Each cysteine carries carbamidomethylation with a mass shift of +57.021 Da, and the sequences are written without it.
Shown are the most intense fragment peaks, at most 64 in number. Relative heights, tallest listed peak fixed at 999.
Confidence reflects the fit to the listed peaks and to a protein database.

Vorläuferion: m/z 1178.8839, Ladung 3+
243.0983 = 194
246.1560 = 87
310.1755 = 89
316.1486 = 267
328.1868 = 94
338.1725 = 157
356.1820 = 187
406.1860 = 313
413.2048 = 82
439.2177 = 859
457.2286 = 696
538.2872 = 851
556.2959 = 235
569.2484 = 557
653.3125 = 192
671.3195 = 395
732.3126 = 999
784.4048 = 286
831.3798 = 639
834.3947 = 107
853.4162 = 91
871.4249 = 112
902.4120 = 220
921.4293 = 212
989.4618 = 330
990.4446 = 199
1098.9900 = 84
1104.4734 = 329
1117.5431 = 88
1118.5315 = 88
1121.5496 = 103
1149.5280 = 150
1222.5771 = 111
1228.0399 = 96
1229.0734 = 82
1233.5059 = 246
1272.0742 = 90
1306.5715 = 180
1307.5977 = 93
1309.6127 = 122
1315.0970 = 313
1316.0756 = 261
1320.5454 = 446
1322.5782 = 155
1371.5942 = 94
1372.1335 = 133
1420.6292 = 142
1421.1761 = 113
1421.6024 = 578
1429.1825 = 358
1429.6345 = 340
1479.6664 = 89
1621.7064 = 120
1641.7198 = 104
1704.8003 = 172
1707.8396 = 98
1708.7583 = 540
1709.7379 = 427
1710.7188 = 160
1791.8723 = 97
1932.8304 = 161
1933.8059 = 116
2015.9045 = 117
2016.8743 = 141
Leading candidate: KATLTVDTSSSTAYMELNSLTSEDSAVYYCAR, 90%
PTMs: only the fixed ones
Elemental formula: C149H236N38O57S2
Mass error: +3.4 ppm
Share of listed intensity explained: 33%
Bond coverage: 12 of 31
From protein: Immunoglobulin heavy variable 1-36 (Ighv1-36, A0A0A6YXT2)
Protein's organism: Mus musculus
Residues the ladder does not order: K1-N18, S19-L20, A31-R32
Peaks accounted for:
y5	732.3126
y6	831.3798
y12	1421.6024
y4	569.2484
y11	1320.5454
y8	989.4618
y9	1104.4734
y3	406.1860
int(TVD)	316.1486
y10	1233.5059
y7	902.4120
y14	1621.7064
y2	246.1560

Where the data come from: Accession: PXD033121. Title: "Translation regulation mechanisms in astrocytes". Sample organism: Mus musculus. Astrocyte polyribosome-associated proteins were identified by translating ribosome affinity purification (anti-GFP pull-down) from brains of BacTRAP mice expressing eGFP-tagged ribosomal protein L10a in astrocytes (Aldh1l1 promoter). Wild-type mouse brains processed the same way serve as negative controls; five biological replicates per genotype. The peptides come from proteins digested with trypsin. These are HCD spectra acquired on Q Exactive HF.